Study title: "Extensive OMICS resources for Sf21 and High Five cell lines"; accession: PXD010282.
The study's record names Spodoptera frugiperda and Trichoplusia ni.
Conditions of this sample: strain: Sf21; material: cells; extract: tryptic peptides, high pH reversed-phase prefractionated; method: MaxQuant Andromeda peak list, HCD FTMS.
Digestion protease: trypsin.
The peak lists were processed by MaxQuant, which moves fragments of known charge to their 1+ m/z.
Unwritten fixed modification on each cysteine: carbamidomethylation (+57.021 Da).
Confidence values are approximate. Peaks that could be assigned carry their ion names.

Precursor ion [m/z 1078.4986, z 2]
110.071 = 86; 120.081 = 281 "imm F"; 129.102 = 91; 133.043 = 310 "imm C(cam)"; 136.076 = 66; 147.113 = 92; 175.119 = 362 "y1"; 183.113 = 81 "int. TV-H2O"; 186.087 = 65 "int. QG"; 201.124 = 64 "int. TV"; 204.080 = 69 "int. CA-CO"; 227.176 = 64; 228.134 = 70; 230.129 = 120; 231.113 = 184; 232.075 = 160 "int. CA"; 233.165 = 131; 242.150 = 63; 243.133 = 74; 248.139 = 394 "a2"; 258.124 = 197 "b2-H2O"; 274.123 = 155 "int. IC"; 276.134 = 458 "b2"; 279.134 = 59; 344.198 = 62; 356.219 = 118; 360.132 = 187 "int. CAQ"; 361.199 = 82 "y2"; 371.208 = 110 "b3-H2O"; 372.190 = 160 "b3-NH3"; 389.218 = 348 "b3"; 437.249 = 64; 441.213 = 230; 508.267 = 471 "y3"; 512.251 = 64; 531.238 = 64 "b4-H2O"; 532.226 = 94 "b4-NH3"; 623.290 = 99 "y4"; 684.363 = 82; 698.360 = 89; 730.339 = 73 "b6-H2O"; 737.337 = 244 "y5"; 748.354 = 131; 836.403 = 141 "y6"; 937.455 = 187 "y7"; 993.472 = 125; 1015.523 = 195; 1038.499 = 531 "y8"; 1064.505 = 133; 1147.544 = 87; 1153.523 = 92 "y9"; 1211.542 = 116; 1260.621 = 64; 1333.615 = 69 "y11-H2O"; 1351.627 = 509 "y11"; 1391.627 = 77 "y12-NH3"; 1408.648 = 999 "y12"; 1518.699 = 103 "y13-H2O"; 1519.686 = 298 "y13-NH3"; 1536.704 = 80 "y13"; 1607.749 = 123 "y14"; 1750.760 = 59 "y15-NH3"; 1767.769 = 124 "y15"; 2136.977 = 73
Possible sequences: {"QFICAQGPTDTTVNDFWR": 0.99}
Modifications: only the fixed ones
Theoretical neutral mass: 2154.9793 Da
Precursor error: +1.6 ppm
Cleavages seen: 15 of 17
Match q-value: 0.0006
Stretches of unproven order: Q1-F2, P8-T9